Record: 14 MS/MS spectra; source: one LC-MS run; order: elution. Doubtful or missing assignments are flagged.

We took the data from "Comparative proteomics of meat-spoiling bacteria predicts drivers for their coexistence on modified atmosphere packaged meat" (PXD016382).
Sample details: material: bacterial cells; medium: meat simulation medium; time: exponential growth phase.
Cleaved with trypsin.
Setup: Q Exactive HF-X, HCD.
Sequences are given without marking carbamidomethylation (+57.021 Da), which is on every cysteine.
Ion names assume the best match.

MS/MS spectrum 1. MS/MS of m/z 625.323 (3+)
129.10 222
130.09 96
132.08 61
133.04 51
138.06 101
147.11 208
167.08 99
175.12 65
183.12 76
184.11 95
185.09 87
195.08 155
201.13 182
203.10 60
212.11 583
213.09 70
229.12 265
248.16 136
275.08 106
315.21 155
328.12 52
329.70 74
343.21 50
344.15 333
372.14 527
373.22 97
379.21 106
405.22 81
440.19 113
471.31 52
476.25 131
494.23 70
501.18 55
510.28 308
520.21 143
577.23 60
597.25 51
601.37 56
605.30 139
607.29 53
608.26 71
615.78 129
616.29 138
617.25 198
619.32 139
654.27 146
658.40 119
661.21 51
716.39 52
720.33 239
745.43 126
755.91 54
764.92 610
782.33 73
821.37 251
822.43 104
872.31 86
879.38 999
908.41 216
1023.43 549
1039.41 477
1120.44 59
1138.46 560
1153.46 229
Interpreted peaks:
* 147.11 = y1 +K
* 315.21 = y3 +PA
* 601.37 = y6 +GTK
* 658.40 = y7 +G
* 329.70 = y7^2+
* 745.43 = y8 +S
* 373.22 = y8^2+
* 716.39 = y15^2+
* 764.92 = y16^2+ +P
* 510.28 = y16^3+
* 822.43 = y17^2+ +D
* 129.10 = y1-H2O
* 130.09 = y1-NH3
* 201.13 = y2-NH3
* 755.91 = y16-H2O^2+
* 213.09 = b2-H2O
* 328.12 = b3-H2O
* 203.10 = a2
* 619.32 = p-H2O^3+
Top candidate: ETDPGIRGDTSSGGTKPAK - 90%
Chemical formula: C76H128N24O31
Matched intensity: 25%
Measured neutral mass: 1872.947 Da

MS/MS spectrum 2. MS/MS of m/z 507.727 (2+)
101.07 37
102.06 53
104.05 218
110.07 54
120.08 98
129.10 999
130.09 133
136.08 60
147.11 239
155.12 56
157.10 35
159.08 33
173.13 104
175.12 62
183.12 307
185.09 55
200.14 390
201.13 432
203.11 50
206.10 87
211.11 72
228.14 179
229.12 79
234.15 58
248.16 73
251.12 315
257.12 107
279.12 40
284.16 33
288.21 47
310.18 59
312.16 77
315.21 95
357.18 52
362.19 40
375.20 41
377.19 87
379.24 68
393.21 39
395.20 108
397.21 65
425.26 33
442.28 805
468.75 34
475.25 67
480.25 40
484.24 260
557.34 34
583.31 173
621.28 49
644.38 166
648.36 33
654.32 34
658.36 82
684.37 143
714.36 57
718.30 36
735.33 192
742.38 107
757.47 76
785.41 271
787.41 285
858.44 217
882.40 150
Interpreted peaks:
* 147.11 = y1 +K
* 248.16 = y2 +T
* 621.28 = y5 +DEE
* 735.33 = y6 +N
* 882.40 = y7 +F
* 279.12 = b2 +MF
* 129.10 = y1-H2O
* 130.09 = y1-NH3
* 718.30 = y6-NH3
* 251.12 = a2
* 102.06 = imm E
* 104.05 = imm M
* 120.08 = imm F
Top candidate: MFNDEETK via the M+1 peak - 90%
Chemical formula: C42H64N10O17S
Matched intensity: 30%
Measured neutral mass: 1013.439 Da (M+1 peak)

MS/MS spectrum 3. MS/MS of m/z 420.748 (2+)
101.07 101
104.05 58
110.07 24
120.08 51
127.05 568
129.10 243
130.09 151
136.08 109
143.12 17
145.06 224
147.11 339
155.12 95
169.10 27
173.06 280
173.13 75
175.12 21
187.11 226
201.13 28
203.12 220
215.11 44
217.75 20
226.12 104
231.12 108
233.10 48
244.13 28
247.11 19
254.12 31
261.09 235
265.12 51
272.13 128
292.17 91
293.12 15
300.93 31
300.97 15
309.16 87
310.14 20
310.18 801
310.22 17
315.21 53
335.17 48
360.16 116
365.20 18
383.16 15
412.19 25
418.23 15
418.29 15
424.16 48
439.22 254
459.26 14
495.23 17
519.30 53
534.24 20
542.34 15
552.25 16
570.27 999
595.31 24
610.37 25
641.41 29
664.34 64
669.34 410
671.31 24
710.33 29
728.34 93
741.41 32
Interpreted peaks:
* 147.11 = y1 +K
* 610.37 = y5
* 741.41 = y6 +M
* 231.12 = b2 +VM
* 595.31 = b5 +NHL
* 129.10 = y1-H2O
* 130.09 = y1-NH3
* 233.10 = b4-NH3^2+
* 203.12 = a2
* 104.05 = imm M
* 110.07 = imm H
Top candidate: VMNHLVK - 45%
Measured neutral mass: 839.481 Da

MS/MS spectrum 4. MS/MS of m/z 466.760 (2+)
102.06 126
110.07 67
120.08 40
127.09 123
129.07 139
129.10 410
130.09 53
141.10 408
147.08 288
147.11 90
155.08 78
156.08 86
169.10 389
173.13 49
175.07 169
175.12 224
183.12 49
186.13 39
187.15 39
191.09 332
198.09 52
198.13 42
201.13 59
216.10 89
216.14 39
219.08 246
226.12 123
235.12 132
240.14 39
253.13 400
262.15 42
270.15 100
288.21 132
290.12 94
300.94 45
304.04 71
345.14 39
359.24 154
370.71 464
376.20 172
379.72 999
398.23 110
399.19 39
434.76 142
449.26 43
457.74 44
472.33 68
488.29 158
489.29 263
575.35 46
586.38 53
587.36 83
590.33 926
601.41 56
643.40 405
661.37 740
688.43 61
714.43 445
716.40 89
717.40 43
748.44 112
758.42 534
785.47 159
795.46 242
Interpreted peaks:
* 175.12 = y1 +R
* 288.21 = y2 +I
* 359.24 = y3 +A
* 472.33 = y4 +I
* 586.38 = y5 +N
* 643.40 = y6 +G
* 714.43 = y7 +A
* 785.47 = y8 +A
* 219.08 = b2 +M(+15.99)A
* 290.12 = b3 +A
* 155.08 = b2-CH4SO
* 226.12 = b3-CH4SO
* 191.09 = a2
* 434.76 = p-CH4SO^2+
Top candidate: M(+15.99)AAGNIAIR - 99%
Chemical formula: C38H69N13O12S
Matched intensity: 23%
Measured neutral mass: 931.505 Da

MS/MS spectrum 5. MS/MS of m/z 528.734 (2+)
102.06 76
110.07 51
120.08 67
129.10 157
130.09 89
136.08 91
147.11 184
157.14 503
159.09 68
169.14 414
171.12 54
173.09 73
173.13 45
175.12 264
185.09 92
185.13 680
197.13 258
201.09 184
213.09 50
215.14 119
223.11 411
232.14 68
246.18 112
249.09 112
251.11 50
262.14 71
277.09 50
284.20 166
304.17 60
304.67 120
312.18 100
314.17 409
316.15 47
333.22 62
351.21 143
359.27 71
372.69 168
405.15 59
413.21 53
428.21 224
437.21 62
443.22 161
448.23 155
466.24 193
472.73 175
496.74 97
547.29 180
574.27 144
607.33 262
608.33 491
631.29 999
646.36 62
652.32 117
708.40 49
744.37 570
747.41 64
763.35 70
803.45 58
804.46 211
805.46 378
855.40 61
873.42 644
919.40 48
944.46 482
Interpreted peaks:
* 147.11 = y1 +K
* 351.21 = y3 +GF
* 466.24 = y4 +N(+0.98)
* 652.32 = y5 +W
* 277.09 = b2 +M(+15.99)E
* 405.15 = b3 +Q
* 129.10 = y1-H2O
* 130.09 = y1-NH3
* 448.23 = y4-H2O
* 763.35 = y6-NH3
* 213.09 = b2-CH4SO
* 249.09 = a2
* 496.74 = p-CH4SO^2+
* 102.06 = imm E
* 120.08 = imm F
* 159.09 = imm W
Top candidate: M(+15.99)EQWN(+0.98)GFK - 85%
Chemical formula: C47H65N11O15S
Matched intensity: 14%
Measured neutral mass: 1055.453 Da

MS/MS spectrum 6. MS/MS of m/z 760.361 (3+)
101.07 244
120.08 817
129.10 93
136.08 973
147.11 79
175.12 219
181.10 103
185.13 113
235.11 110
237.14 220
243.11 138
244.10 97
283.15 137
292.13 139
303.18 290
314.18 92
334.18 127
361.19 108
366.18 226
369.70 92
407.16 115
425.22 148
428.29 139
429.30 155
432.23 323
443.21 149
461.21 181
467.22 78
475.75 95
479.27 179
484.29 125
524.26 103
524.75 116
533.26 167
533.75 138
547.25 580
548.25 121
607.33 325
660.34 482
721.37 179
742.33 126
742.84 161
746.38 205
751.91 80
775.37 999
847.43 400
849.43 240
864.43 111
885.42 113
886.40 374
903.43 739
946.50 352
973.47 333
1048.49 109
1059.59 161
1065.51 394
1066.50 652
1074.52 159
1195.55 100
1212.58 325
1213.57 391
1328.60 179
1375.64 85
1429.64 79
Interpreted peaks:
* 175.12 = y1 +R
* 303.18 = y2 +Q
* 432.23 = y3 +E
* 547.25 = y4 +D
* 660.34 = y5 +I
* 775.37 = y6 +D
* 903.43 = y7 +Q
* 1066.50 = y8 +Y
* 533.75 = y8^2+
* 1213.57 = y9 +F
* 1328.60 = y10 +D
* 1429.64 = y11 +T
* 237.14 = b2 +VH
* 366.18 = b3 +E
* 479.27 = b4 +L
* 607.33 = b5 +Q
* 721.37 = b6 +N
* 361.19 = b6^2+
* 849.43 = b7 +Q
* 425.22 = b7^2+
* 475.75 = b8^2+ +T
* 1065.51 = b9 +D
* 533.26 = b9^2+
* 1212.58 = b10 +F
* 1375.64 = b11 +Y
* 885.42 = y7-H2O
* 886.40 = y7-NH3
* 443.21 = y7-H2O^2+
* 524.26 = b9-H2O^2+
* 524.75 = b9-NH3^2+
* 1195.55 = b10-NH3
* 243.11 = int(QN)
* 244.10 = int(QD)
* 292.13 = int(YQ)
* 407.16 = int(YQD)
* 101.07 = imm Q
* 120.08 = imm F
* 136.08 = imm Y
Top candidate: VHELQNQTDFYQDIDEQR via the M+1 peak - 99%
Chemical formula: C97H144N28O36
Matched intensity: 74%
Measured neutral mass: 2278.061 Da (M+1 peak)

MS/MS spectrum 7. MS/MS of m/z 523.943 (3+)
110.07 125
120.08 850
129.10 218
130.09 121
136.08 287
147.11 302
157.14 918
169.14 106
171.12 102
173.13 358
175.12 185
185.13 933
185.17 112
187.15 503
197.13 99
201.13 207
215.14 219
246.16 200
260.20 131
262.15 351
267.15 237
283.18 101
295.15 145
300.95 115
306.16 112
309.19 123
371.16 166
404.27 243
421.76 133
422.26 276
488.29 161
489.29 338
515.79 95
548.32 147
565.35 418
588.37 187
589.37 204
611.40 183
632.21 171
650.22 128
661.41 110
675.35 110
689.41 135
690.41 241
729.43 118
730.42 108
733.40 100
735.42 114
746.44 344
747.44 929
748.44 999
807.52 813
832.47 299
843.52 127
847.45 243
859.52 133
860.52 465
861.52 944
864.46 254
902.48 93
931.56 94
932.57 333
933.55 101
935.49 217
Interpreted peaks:
* 147.11 = y1 +K
* 260.20 = y2 +L
* 187.15 = y3^2+ +L
* 611.40 = y5 +TH
* 807.52 = y7 +PV
* 404.27 = y7^2+
* 650.22 = b7
* 129.10 = y1-H2O
* 130.09 = y1-NH3
* 632.21 = b7-H2O
* 110.07 = imm H
Top candidate: AN(+0.98)GGDM(+15.99)SLPVTHLLK - 80%
Measured neutral mass: 1568.807 Da

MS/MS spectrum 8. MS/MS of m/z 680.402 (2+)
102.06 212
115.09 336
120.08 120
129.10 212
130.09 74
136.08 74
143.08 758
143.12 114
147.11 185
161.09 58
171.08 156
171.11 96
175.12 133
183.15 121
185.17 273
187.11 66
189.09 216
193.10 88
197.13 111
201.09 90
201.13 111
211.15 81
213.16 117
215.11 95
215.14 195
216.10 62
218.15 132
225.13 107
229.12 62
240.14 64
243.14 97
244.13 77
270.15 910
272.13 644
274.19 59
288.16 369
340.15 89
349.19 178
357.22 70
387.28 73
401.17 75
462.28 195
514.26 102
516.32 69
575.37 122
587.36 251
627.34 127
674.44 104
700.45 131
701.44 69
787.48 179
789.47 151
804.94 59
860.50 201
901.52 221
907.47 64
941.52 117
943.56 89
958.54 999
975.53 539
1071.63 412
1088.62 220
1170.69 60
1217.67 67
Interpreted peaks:
* 175.12 = y1 +R
* 274.19 = y2 +V
* 387.28 = y3 +I
* 516.32 = y4 +E
* 587.36 = y5 +A
* 700.45 = y6 +I
* 787.48 = y7 +S
* 901.52 = y8 +N
* 958.54 = y9 +G
* 1071.63 = y10 +I
* 1170.69 = y11 +V
* 189.09 = b2 +ST
* 288.16 = b3 +V
* 941.52 = y9-NH3
* 171.08 = b2-H2O
* 270.15 = b3-H2O
* 161.09 = a2
* 102.06 = imm E
Top candidate: STVIGNSIAEIVR via the M+1 peak - 90%
Chemical formula: C58H103N17O20
Matched intensity: 40%
Measured neutral mass: 1358.789 Da (M+1 peak)

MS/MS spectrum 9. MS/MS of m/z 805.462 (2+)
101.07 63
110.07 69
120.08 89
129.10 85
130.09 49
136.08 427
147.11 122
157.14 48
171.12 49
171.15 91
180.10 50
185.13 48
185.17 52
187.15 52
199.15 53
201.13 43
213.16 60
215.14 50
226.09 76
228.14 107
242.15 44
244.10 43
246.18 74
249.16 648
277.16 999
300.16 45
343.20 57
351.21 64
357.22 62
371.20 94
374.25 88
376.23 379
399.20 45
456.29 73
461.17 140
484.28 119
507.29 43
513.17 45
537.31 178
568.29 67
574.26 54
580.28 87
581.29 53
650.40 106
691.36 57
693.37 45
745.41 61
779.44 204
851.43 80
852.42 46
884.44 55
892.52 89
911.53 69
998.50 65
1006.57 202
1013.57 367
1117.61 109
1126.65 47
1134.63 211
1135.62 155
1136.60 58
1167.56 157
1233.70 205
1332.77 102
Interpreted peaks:
* 147.11 = y1 +K
* 246.18 = y2 +V
* 374.25 = y3 +Q
* 537.31 = y4 +Y
* 650.40 = y5 +L
* 779.44 = y6 +E
* 892.52 = y7 +I
* 1006.57 = y8 +N
* 1134.63 = y9 +Q
* 1233.70 = y10 +V
* 1332.77 = y11 +V
* 277.16 = b2 +YL
* 376.23 = b3 +V
* 129.10 = y1-H2O
* 130.09 = y1-NH3
* 357.22 = y3-NH3
* 1117.61 = y9-NH3
* 249.16 = a2
* 171.15 = int(VV-CO)
* 185.17 = int(LV-CO)
* 199.15 = int(VV)
* 213.16 = int(LV)
* 228.14 = int(VQ)
* 101.07 = imm Q
* 136.08 = imm Y
Top candidate: YLVVQNIELYQVK via the M+1 peak - 99%
Chemical formula: C76H121N17O21
Matched intensity: 62%
Measured neutral mass: 1608.909 Da (M+1 peak)

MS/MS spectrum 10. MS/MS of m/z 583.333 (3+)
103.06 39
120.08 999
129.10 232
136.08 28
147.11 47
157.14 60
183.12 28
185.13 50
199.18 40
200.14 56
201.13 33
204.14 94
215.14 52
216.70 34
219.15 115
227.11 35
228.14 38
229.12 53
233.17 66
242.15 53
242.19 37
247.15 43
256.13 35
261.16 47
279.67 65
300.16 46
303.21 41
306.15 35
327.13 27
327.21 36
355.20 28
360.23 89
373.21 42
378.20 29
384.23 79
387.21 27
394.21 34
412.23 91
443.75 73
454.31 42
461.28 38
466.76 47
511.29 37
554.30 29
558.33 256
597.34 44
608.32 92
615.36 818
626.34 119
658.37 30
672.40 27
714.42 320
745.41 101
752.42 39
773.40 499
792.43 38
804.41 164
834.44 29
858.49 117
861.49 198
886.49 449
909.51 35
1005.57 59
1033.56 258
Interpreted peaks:
* 147.11 = y1 +K
* 204.14 = y2 +G
* 360.23 = y4 +GV
* 461.28 = y5 +T
* 558.33 = y6 +P
* 279.67 = y6^2+
* 615.36 = y7 +G
* 714.42 = y8 +V
* 861.49 = y9 +F
* 626.34 = b6
* 773.40 = b7 +F
* 387.21 = b7^2+
* 886.49 = b8 +L
* 443.75 = b8^2+
* 1033.56 = b9 +F
* 129.10 = y1-H2O
* 597.34 = y7-H2O
* 608.32 = b6-H2O
* 378.20 = b7-H2O^2+
* 792.43 = b16-NH3^2+
* 745.41 = a7
* 858.49 = a8
* 1005.57 = a9
* 219.15 = int(FV-CO)
* 233.17 = int(FL-CO)
* 247.15 = int(FV)
* 256.13 = int(GPT)
* 261.16 = int(FL)
* 355.20 = int(PIGS)
* 412.23 = int(PTGVG)
* 120.08 = imm F
Top candidate: DRPIGSFLFVGPTGVGK via the M+1 peak - 99%
Chemical formula: C81H127N21O22
Matched intensity: 79%
Measured neutral mass: 1746.977 Da (M+1 peak)

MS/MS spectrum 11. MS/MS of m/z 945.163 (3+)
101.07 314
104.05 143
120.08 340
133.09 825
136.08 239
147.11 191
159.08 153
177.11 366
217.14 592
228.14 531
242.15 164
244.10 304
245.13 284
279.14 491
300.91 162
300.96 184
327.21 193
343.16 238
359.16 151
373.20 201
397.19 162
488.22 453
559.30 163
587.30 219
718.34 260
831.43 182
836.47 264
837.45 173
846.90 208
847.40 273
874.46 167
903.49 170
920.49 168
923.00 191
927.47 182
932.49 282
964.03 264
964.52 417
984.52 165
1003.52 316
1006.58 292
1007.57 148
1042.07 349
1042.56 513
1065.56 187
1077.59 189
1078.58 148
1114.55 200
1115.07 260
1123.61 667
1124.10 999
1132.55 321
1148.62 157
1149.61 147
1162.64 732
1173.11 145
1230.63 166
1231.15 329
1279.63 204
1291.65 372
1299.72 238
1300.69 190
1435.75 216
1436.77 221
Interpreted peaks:
* 279.14 = y2 +PY
* 1065.56 = y9
* 1162.64 = y10 +P
* 1299.72 = y11 +H
* 920.49 = y16^2+
* 964.03 = y17^2+ +S
* 1042.07 = y19^2+ +GV
* 1123.61 = y20^2+ +Y
* 1173.11 = y21^2+ +V
* 1230.63 = y22^2+ +D
* 245.13 = b2 +ML
* 373.20 = b3 +Q
* 488.22 = b4 +D
* 587.30 = b5 +V
* 1115.07 = y20-NH3^2+
* 217.14 = a2
* 559.30 = a5
* 343.16 = int(QDV)
* 101.07 = imm Q
* 104.05 = imm M
* 136.08 = imm Y
* 964.52 = y17^2+ 13C
* 1042.56 = y19^2+ 13C
Top candidate: MLQDVYGVSGELIQHPSGRPYILPY via the M+1 peak - 85%
Chemical formula: C130H198N32O37S
Matched intensity: 41%
Measured neutral mass: 2832.467 Da (M+1 peak)

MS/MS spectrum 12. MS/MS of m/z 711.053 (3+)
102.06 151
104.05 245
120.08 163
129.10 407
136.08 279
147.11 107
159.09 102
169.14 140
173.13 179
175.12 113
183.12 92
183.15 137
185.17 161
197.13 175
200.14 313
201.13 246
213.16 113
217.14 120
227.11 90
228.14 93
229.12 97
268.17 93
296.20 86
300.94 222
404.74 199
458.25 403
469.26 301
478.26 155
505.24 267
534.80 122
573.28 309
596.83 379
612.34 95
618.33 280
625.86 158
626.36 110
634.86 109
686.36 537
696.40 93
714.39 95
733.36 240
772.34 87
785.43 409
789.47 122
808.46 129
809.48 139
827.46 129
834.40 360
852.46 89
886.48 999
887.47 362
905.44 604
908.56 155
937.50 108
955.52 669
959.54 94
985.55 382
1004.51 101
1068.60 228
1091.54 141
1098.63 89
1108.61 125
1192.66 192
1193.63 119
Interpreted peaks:
* 175.12 = y1 +R
* 505.24 = y4 +SEN
* 618.33 = y5 +L
* 733.36 = y6 +D
* 834.40 = y7 +T
* 905.44 = y8 +A
* 1004.51 = y9 +V
* 1091.54 = y10 +S
* 213.16 = b2 +IV
* 809.48 = b7
* 908.56 = b8 +V
* 1108.61 = b10-H2O
* 185.17 = a2
* 102.06 = imm E
* 104.05 = imm M
Top candidate: IVKPIEEVMSVATDLSENR via the M+1 peak - 99%
Chemical formula: C91H156N24O32S
Matched intensity: 23%
Measured neutral mass: 2130.137 Da (M+1 peak)

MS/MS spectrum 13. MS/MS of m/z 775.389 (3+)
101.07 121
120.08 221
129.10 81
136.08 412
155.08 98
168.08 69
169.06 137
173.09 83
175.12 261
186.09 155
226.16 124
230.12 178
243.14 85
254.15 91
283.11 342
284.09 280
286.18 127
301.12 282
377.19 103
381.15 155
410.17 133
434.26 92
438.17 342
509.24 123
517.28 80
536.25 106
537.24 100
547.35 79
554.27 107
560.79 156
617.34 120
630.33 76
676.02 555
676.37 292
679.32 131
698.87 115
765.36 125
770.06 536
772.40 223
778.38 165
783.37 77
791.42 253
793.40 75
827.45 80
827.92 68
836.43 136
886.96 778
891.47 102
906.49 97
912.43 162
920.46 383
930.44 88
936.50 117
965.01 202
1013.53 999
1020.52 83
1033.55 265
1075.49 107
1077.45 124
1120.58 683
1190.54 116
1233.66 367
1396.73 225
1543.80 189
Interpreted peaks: -
Top candidate: not identified
Measured neutral mass: 2323.145 Da

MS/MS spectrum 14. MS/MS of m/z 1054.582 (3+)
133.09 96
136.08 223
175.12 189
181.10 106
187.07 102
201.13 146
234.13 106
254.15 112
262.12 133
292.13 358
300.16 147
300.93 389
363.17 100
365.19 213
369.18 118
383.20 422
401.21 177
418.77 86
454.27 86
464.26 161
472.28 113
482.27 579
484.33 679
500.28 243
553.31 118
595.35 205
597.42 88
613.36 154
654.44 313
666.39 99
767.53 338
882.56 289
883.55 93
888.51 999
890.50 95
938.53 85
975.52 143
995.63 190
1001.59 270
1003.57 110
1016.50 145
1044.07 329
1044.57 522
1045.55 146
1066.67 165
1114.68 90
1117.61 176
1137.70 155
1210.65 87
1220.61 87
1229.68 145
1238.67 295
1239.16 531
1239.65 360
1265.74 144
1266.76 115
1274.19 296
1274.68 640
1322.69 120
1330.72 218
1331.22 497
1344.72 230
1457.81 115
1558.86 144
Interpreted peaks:
* 175.12 = y1 +R
* 484.33 = y4 +PVI
* 597.42 = y5 +I
* 654.44 = y6 +G
* 767.53 = y7 +L
* 882.56 = y8 +D
* 995.63 = y9 +L
* 1066.67 = y10 +A
* 1137.70 = y11 +A
* 1266.76 = y12 +Q(+0.98)
* 938.53 = y17^2+
* 1044.57 = y19^2+ +PD
* 1210.65 = y22^2+ +NAF
* 1239.16 = y23^2+ +G
* 1274.68 = y24^2+ +A
* 1331.22 = y25^2+ +I
* 187.07 = b2 +EG
* 300.16 = b3 +L
* 401.21 = b4 +T
* 500.28 = b5 +V
* 613.36 = b6 +I
* 1322.69 = y25-NH3^2+
* 383.20 = b4-H2O
* 482.27 = b5-H2O
* 595.35 = b6-H2O
* 666.39 = b7-H2O
* 472.28 = a5
Top candidate: EGLTVIAGNAFPDTHEEIQ(+0.98)AALDLGIPVIR via the M+1 peak - 40% or EGLTVIAGNAFPDTHEEIQAALDLGIPVIR via the M+2 peak - 35% or EGLTVIAGN(+0.98)AFPDTHEEIQAALDLGIPVIR via the M+1 peak - 15%
Measured neutral mass: 3160.724 Da (M+1 peak)